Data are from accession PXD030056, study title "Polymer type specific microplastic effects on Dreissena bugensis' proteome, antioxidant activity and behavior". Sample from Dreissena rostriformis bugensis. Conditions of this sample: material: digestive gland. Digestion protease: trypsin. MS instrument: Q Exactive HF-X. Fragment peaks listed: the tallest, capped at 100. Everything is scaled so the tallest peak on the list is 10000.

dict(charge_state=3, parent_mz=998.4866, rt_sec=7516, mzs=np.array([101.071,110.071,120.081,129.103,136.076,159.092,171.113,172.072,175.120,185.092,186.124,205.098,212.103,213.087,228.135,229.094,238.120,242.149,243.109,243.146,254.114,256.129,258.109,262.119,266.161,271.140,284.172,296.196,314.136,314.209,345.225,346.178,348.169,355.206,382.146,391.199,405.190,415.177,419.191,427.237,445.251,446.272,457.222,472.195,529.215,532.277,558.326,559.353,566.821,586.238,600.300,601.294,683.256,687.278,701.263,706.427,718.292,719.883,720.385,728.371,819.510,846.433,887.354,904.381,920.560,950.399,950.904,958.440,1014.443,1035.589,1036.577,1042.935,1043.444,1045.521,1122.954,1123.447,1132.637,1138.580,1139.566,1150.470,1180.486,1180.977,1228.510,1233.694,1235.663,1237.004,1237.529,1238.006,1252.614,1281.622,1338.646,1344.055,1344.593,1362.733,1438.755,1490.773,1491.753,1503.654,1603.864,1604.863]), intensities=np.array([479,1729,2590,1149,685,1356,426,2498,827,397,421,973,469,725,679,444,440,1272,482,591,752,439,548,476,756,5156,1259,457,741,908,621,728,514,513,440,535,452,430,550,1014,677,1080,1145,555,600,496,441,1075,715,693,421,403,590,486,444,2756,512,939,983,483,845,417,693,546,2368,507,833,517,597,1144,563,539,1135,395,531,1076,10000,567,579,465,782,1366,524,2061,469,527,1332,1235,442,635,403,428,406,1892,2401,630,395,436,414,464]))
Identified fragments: no assignments
Possible identities: no reliable match